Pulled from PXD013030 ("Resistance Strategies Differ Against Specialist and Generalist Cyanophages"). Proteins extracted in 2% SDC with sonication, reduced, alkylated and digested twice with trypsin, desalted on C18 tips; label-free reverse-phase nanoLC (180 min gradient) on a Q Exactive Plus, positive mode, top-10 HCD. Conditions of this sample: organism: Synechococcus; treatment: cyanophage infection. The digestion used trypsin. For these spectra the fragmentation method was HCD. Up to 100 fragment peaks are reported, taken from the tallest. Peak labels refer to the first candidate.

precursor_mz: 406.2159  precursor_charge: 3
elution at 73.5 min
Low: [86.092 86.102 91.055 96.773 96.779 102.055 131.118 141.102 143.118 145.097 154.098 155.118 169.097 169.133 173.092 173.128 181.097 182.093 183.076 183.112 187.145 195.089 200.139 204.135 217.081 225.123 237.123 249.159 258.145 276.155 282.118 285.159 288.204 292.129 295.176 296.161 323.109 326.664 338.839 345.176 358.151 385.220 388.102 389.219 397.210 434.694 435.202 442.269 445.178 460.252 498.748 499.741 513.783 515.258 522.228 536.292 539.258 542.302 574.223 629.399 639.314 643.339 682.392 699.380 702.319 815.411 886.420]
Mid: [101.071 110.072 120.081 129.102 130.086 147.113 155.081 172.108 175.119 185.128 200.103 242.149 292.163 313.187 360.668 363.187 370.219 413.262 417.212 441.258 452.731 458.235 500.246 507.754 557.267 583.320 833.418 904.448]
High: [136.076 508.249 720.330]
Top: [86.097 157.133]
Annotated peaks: [(86.097, "imm(L/I)"), (101.071, "imm(Q)"), (102.055, "imm(E)"), (110.072, "imm(H)"), (129.102, "y(1)-H2O+"), (130.086, "y(1)-NH3+"), (136.076, "imm(Y)"), (147.113, "y(1)+"), (157.133, "a(2)+"), (172.108, "internal QA-CO"), (173.092, "y(3)-H2O++"), (185.128, "b(2)+"), (195.089, "internal GH"), (200.103, "internal QA"), (217.081, "internal SE"), (242.149, "internal LQ"), (258.145, "y(2)-H2O+"), (276.155, "y(2)+"), (282.118, "internal GHS"), (295.176, "b(3)-H2O+"), (296.161, "b(3)-NH3+"), (313.187, "b(3)+"), (345.176, "y(3)-H2O+"), (358.151, "internal YGH"), (360.668, "y(6)++"), (363.187, "y(3)+"), (417.212, "y(7)++"), (452.731, "y(8)++"), (500.246, "y(4)+"), (507.754, "y(9)-H2O++"), (508.249, "y(9)-NH3++"), (539.258, "y(5)-H2O+"), (557.267, "y(5)+"), (643.339, "b(6)-NH3+"), (699.380, "b(7)-H2O+"), (702.319, "y(6)-H2O+"), (720.330, "y(6)+"), (815.411, "y(7)-H2O+"), (833.418, "y(7)+"), (904.448, "y(8)+")]
Match: ALQALYGHSEK
Conf.: near certain
Alternative assignments: none found
Modified residues: none | Elemental formula: C54H85N15O17 | Theoretical neutral mass: 1215.6248 Da | Share of listed intensity explained: 72% | Cleavages seen: 9 of 10 | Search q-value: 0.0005